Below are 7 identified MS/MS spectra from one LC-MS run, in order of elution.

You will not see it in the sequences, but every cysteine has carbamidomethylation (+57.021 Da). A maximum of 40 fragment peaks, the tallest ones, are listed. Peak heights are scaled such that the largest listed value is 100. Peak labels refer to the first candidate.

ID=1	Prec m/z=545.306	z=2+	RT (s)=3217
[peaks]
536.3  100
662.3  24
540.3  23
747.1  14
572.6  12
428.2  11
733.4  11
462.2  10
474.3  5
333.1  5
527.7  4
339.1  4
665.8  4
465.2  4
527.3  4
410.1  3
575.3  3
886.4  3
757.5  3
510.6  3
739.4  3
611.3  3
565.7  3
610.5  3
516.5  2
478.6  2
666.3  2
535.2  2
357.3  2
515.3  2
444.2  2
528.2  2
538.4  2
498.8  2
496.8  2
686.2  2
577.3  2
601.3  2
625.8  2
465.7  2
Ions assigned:
y(3) +EGK: 333.1
y(4) +E: 462.2
y(5) +I: 575.3
y(6) +S: 662.3
y(7) +A: 733.4
y(9) 2+ +TL: 474.3
b(4): 357.3
b(5) +A: 428.2
b(6) +S: 515.3
b(8) +IE: 757.5
b(9) +E: 886.4
y(4)-H2O: 444.2
b(5)-H2O: 410.1
b(8)-H2O: 739.4
p-H2O 2+: 536.3
Candidate: AATLASIEEGK (99%)
Explained intensity: 64% | Bond coverage: 7 of 10

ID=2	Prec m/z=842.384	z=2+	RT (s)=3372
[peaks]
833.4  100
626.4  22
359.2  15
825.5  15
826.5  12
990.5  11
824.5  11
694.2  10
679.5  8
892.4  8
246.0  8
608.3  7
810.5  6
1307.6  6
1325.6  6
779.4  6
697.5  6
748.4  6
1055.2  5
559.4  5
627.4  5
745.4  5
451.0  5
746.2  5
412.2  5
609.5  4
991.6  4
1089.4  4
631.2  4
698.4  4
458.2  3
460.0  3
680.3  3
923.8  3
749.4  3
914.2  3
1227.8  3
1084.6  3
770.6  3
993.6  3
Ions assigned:
y(2) +AR: 246.0
y(3) +L: 359.2
y(4) +V: 458.2
y(5) +T: 559.4
y(10): 990.5
y(15) 2+: 748.4
b(4): 451.0
b(7) +AGD: 694.2
b(14): 1325.6
b(14)-H2O: 1307.6
p-H2O 2+: 833.4
y(10) isotope: 991.6
Candidate: TSDM[+15.9949]AGDGTTTATVLAR (90%)
Explained intensity: 51% | Bond coverage: 7 of 16

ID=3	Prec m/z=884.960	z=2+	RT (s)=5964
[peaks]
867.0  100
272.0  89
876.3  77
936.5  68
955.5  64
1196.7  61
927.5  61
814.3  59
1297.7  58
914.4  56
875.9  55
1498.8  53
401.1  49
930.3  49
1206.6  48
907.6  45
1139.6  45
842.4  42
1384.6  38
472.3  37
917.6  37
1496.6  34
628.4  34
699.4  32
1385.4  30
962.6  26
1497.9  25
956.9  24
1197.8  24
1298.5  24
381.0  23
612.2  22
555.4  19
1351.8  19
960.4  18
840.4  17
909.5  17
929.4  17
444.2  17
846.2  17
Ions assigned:
y(2) +PR: 272.0
y(3) +E: 401.1
y(5) +QV: 628.4
y(6) +A: 699.4
y(7) +D: 814.3
y(8) +L: 927.5
y(10) +PD: 1139.6
y(11) +G: 1196.7
y(12) +T: 1297.7
y(13) +S: 1384.6
b(5): 472.3
b(9): 842.4
b(10) +L: 955.5
b(15): 1497.9
y(8)-H2O: 909.5
b(6)-H2O: 555.4
b(7)-H2O: 612.2
b(14)-NH3: 1351.8
a(5): 444.2
p-H2O 2+: 876.3
y(11) isotope: 1197.8
y(12) isotope: 1298.5
y(13) isotope: 1385.4
Candidate: IAISSTGPDLDAQVEPR (99%)
Explained intensity: 58% | Bond coverage: 10 of 16

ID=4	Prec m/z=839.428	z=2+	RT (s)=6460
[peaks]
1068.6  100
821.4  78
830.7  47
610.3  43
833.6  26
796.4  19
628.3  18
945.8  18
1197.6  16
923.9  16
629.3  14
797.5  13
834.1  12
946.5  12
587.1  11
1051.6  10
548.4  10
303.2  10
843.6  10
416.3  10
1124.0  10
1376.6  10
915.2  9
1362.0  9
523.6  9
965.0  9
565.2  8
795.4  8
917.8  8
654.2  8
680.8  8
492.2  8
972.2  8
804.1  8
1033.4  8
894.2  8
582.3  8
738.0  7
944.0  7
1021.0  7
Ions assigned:
y(3) +AGR: 303.2
y(4) +I: 416.3
y(6) +PD: 628.3
y(9) +GSA: 843.6
y(12) +PAG: 1068.6
y(13) +E: 1197.6
y(14) 2+ +Y: 680.8
b(5): 610.3
y(12)-NH3: 1051.6
b(11)-NH3: 1033.4
a(5): 582.3
p-H2O 2+: 830.7
Candidate: FGLYEPAGGSAPDIAGR (90%)
Explained intensity: 44% | Bond coverage: 7 of 16

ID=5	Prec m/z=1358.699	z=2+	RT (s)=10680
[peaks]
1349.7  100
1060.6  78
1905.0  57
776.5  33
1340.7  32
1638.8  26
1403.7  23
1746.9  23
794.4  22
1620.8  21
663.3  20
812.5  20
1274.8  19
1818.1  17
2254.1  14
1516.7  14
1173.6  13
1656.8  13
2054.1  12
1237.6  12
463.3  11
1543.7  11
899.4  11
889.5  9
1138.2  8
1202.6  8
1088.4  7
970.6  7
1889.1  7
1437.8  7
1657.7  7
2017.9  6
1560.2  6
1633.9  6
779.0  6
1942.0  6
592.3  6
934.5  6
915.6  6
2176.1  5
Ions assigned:
y(4): 463.3
y(5) +E: 592.3
y(6) +A: 663.3
y(7) +I: 776.5
y(8) +I: 889.5
y(10) +GN: 1060.6
y(11) +I: 1173.6
y(12) +T: 1274.8
y(13) +E: 1403.7
y(16) +NND: 1746.9
y(17) +A: 1818.1
y(18) +S: 1905.0
y(19) +I: 2017.9
y(21) +GT: 2176.1
y(21) 2+: 1088.4
y(22) 2+ +V: 1138.2
y(24) 2+ +AQ: 1237.6
b(8): 812.5
b(9) +S: 899.4
b(10) +A: 970.6
b(15): 1543.7
b(16) +I: 1656.8
b(20): 2054.1
b(22) +AE: 2254.1
b(8)-H2O: 794.4
b(16)-H2O: 1638.8
p-H2O 2+: 1349.7
b(16) isotope: 1657.7
Candidate: EIAQVGTISANNDETIGNIIAEAMNK (99%)
Explained intensity: 83% | Bond coverage: 16 of 25

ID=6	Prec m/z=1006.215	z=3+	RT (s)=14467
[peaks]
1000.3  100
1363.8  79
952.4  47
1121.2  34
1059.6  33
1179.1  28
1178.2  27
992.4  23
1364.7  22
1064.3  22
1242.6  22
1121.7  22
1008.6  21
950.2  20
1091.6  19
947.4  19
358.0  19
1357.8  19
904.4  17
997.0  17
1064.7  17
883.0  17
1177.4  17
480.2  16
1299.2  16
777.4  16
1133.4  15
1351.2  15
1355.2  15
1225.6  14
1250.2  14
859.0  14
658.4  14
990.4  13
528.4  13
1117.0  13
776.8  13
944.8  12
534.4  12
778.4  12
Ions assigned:
y(8) 2+: 480.2
y(15) 2+: 859.0
y(19) 2+: 1064.3
y(21) 2+ +DI: 1178.2
y(22) 2+ +Q: 1242.6
y(23) 2+ +L: 1299.2
b(4): 534.4
b(6) +QD: 777.4
b(12): 1357.8
p-H2O 3+: 1000.3
Candidate: YKELQDIIAILGIEELSEEDRLTVAR (90%)
Explained intensity: 29% | Bond coverage: 8 of 25

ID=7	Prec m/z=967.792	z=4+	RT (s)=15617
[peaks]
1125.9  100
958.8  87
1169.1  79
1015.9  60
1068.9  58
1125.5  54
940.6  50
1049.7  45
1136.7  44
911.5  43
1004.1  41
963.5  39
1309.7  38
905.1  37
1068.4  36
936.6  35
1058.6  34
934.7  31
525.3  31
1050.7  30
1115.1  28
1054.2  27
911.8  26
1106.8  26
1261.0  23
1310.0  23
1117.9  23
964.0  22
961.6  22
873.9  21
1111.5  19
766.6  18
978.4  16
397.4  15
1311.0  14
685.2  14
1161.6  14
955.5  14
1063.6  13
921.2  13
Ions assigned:
y(19) 2+: 1068.4
y(20) 2+ +D: 1125.9
y(21) 2+ +S: 1169.1
y(23) 2+ +AI: 1261.0
y(24) 2+ +P: 1309.7
y(25) 3+ +N: 911.5
y(26) 3+ +S: 940.6
y(27) 3+ +I: 978.4
y(28) 3+ +L: 1015.9
b(9): 936.6
b(10) +I: 1049.7
b(11) +S: 1136.7
b(15) 2+: 766.6
b(20) 2+: 1054.2
b(21) 2+ +N: 1111.5
a(4): 397.4
p-H2O 4+: 963.5
b(10) isotope: 1050.7
Candidate: LPTILTALLISNPAISDEEDNLVVEVAQHLGDNVVR (90%)
Explained intensity: 53% | Bond coverage: 11 of 35

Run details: The origin of the sample is Desulfococcus multivorans DSM 2059. Recorded for this sample: strain: 1be1 (DSM 2059); material: cells; extract: whole-cell lysate, tryptic digest (soluble proteins, shotgun). Proteolytic enzyme: trypsin. The measurements were made on Bruker Daltonics amaZon series. Expect fragment mass errors of up to 0.5 m/z.